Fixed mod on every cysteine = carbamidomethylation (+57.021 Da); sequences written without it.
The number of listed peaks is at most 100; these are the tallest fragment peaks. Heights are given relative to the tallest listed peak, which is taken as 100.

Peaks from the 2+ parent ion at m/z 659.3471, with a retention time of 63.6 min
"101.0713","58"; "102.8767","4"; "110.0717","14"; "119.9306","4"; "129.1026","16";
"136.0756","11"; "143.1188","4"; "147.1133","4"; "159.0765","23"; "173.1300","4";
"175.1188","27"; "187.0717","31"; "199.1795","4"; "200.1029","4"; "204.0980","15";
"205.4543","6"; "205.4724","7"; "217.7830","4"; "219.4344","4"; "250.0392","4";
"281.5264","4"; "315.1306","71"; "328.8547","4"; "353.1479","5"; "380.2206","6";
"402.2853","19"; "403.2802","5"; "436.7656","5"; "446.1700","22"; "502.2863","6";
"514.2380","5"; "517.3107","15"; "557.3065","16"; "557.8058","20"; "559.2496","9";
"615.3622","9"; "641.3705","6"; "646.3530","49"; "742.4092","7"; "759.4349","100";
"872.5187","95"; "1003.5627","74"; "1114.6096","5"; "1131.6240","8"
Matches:
#1 DAQMLIEDVKR: near certain, 99%
Calculated mass: 1316.6758 Da
Bonds covered: 8 of 10
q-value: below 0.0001
From protein: Transcription elongation factor SPT6 (SUPT6H, Q7KZ85)
Protein's organism: Homo sapiens
Observed mass: 1316.680 Da
Order not shown by the fragments: D1-A2, V9-K10
Marked peaks: 759.4349: y6, 872.5187: y7, 1003.5627: y8, 315.1306: b3, 101.0713: Q immonium, 646.3530: y5, 187.0717: b2, 175.1188: y1, 159.0765: a2, 446.1700: b4, 557.8058: y9-NH3^2, 402.2853: y3, 557.3065: y9-H2O^2, 517.3107: y4, 559.2496: b5, 1131.6240: y9, 742.4092: y6-NH3, 502.2863: y8^2, 380.2206: y6^2, 436.7656: y7^2, 1114.6096: y9-NH3, 200.1029: internal-AQ

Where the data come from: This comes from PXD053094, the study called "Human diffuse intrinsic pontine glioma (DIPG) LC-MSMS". Material from Homo sapiens was analysed. Cleavage enzyme: trypsin. How were the spectra acquired? On Q Exactive HF, using HCD.